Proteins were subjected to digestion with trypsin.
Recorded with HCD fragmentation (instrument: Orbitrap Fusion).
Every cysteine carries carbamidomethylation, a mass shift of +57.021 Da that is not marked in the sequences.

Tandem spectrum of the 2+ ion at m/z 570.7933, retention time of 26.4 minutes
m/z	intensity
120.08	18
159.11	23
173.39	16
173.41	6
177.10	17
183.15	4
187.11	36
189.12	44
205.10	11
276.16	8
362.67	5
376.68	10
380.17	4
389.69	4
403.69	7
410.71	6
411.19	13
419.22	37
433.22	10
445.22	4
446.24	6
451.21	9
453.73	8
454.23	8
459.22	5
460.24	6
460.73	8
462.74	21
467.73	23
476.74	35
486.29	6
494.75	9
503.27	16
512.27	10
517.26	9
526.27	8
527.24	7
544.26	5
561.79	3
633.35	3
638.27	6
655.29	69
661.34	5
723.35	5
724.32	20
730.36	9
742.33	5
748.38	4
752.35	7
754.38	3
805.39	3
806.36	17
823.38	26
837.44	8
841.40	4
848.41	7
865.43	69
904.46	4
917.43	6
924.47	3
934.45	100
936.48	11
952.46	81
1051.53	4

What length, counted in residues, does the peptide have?
Length: 11 residues.

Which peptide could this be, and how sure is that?
GFANHQPLSVA (high)

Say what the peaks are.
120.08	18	Imm-F
159.11	23	internal-SV-CO
173.39	16	?
173.41	6	?
177.10	17	a2
183.15	4	?
187.11	36	internal-SV
189.12	44	y2
205.10	11	b2
276.16	8	y3
362.67	5	?
376.68	10	b7 2+
380.17	4	internal-NHQ
389.69	4	?
403.69	7	?
410.71	6	?
411.19	13	?
419.22	37	?
433.22	10	b8 2+
445.22	4	?
446.24	6	?
451.21	9	internal-ANHQ
453.73	8	?
454.23	8	?
459.22	5	?
460.24	6	?
460.73	8	?
462.74	21	?
467.73	23	b9-H2O 2+
476.74	35	b9 2+
486.29	6	y5
494.75	9	?
503.27	16	?
512.27	10	?
517.26	9	b10-H2O 2+
526.27	8	b10 2+
527.24	7	b5
544.26	5	?
561.79	3	prec-H2O 2+
633.35	3	?
638.27	6	b6-NH3
655.29	69	b6
661.34	5	?
723.35	5	?
724.32	20	?
730.36	9	?
742.33	5	?
748.38	4	?
752.35	7	b7
754.38	3	?
805.39	3	?
806.36	17	?
823.38	26	?
837.44	8	a8
841.40	4	?
848.41	7	b8-NH3
865.43	69	b8
904.46	4	?
917.43	6	?
924.47	3	a9
934.45	100	b9-H2O
936.48	11	?
952.46	81	b9
1051.53	4	b10

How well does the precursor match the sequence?
By calculation the m/z is 570.7935, which means an error of -0.3 ppm.

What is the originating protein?
Transport permease protein (drrB, A0A0D8FX84), residues 217 to 227.

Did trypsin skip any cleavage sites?
Zero.